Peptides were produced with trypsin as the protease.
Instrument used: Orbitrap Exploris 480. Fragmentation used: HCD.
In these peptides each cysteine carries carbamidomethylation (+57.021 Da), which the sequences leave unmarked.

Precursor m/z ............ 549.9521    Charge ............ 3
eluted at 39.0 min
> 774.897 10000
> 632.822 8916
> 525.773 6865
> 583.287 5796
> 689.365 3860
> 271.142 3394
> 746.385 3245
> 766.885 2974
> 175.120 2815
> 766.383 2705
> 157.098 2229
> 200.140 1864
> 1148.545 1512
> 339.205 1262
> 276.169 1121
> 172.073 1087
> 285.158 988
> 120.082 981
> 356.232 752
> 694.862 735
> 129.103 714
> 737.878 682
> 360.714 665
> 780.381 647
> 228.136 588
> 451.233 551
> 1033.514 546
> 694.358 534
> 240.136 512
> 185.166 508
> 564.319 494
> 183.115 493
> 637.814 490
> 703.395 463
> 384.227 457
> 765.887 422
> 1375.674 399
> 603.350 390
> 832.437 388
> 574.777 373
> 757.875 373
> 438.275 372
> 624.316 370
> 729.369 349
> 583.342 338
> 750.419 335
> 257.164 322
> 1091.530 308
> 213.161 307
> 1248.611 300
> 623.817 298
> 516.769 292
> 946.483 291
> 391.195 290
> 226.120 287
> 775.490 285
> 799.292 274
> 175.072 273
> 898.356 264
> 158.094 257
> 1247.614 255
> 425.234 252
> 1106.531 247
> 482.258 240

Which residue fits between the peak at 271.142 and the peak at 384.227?
The residue mass of leucine or isoleucine (L/I) is 113.084, which matches the gap of 113.085.

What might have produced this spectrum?
VGNLVDSNERIFER (almost certain, 99%)

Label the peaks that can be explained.
ion	m/z
y1	175.120
y3	451.233
y3^2+	226.120
y4	564.319
y5^2+	360.714
y6^2+	425.234
y7^2+	482.258
y8^2+	525.773
y9^2+	583.287
y10^2+	632.822
y11^2+	689.365
y12^2+	746.385
y13^2+	774.897
b2	157.098
b3	271.142
b4	384.227
y1-NH3	158.094
y5-NH3	703.395
y6-NH3	832.437
y7-NH3	946.483
y8-NH3	1033.514
y8-H2O^2+	516.769
y9-NH3	1148.545
y9-NH3^2+	574.777
y10-NH3	1247.614
y10-H2O^2+	623.817
y12-NH3^2+	737.878
y13-H2O^2+	765.887
y13-NH3^2+	766.383
a2	129.103
a4	356.232
GN internal	172.073
LV-CO internal	185.166
NL-CO internal	200.140
LV internal	213.161
NL internal	228.136
GNL internal	285.158
Imm-F	120.082
y10-H2O^2+ 13C	624.316
y13-NH3^2+ 13C	766.885
y10-NH3 13C	1248.611

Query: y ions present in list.
y1, y3, y4, y5, y6, y7, y8, y9, y10, y11, y12 and y13.

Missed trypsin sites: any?
1 altogether: after R10.

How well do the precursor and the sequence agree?
Error -1.9 ppm vs. calculated m/z 549.9532.

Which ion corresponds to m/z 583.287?
That's y9^2+ at m/z 583.287, in other words the last 9 residues (DSNERIFER), charge 2+.